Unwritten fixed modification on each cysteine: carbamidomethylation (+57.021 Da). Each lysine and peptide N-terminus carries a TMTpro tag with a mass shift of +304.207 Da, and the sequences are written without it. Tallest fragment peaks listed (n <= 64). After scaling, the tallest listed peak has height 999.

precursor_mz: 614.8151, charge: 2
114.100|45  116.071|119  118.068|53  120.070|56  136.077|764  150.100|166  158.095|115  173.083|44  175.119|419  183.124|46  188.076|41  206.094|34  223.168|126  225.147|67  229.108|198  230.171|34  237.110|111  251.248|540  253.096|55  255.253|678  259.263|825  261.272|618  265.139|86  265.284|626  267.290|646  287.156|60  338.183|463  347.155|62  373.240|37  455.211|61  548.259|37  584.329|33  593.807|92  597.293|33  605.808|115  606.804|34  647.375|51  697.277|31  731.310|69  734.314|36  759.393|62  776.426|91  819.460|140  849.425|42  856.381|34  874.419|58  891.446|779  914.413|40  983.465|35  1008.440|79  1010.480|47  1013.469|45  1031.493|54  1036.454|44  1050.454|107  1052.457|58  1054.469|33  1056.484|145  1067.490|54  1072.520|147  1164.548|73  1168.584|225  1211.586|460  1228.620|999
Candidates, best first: {"ARDEDYR": "highly likely"}
Modifications: only the fixed ones
Elemental formula: C45[13C]7H82N14[15N]2O18
Precursor error: -1.0 ppm
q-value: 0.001
From protein: vitamin-K-epoxide reductase (warfarin-sensitive) (VKORC1, G3I7D1)
Protein positions: 34-40
Organism: Cricetulus griseus
Measured neutral mass: 1227.616 Da
Assignments:
1228.620  prec
891.446  b5
136.077  immonium Y
338.183  y2
175.119  y1
158.095  y1-17
605.808  prec-18(2+)
776.426  b4
759.393  b4-17
874.419  b5-17
647.375  b3
697.277  y5

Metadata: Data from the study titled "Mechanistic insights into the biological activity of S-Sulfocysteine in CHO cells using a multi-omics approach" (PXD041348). Material from Cricetulus griseus was analysed. Proteins were cut into peptides with trypsin. MS used: timsTOF Pro.